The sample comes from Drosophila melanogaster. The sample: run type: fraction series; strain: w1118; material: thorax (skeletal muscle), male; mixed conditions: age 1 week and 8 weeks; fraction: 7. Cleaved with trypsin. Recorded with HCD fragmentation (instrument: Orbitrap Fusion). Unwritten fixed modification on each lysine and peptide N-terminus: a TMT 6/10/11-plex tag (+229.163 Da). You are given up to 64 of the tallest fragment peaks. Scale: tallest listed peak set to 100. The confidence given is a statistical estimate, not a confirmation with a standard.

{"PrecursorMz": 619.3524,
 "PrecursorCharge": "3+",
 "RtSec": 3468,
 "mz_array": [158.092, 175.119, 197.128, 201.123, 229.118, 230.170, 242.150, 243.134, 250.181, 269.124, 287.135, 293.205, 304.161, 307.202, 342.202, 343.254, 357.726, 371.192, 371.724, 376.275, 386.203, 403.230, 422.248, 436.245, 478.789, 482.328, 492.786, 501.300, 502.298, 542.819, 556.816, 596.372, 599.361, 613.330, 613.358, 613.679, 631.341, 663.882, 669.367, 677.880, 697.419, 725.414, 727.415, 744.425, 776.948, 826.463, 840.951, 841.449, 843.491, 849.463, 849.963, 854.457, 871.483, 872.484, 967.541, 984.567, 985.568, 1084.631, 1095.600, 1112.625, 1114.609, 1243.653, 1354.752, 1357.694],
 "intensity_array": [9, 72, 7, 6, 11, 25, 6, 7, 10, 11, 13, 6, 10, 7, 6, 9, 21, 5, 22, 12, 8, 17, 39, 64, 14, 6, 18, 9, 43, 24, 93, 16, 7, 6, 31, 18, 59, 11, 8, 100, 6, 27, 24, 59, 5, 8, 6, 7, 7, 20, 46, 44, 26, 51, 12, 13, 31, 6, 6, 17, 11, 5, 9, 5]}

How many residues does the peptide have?
Residue count: 13.

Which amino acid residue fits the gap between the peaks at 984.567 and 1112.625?
Gap: 128.058 | Match: glutamine (Q) | Residue mass: 128.059

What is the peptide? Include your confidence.
IRNEEIQIEVVER
Confidence: 99%

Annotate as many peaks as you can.
175.119 y1+; 304.161 y2+; 403.230 y3+; 502.298 y4+; 631.341 y5+; 744.425 y6+; 872.484 y7+; 985.568 y8+; 1114.609 y9+; 1243.653 y10+; 1357.694 y11+; 343.254 b1+; 250.181 b2++; 307.202 b3++; 371.724 b4++; 871.483 b5+; 436.245 b5++; 984.567 b6+; 492.786 b6++; 1112.625 b7+; 556.816 b7++; 613.358 b8++; 1354.752 b9+; 677.880 b9++; 727.415 b10++; 776.948 b11++; 158.092 y1-NH3+; 287.135 y2-NH3+; 386.203 y3-NH3+; 613.330 y5-H2O+; 482.328 b2-NH3+; 596.372 b3-NH3+; 725.414 b4-NH3+; 854.457 b5-NH3+; 967.541 b6-NH3+; 1095.600 b7-NH3+; 669.367 b9-NH3++; 843.491 a5+; 1084.631 a7+; 613.679 parent-NH3+++; 201.123 internal EV-CO; 229.118 internal EV; 242.150 internal IQ; 243.134 internal EI; 342.202 internal IEV; 371.192 internal EIQ; 230.170 whole tag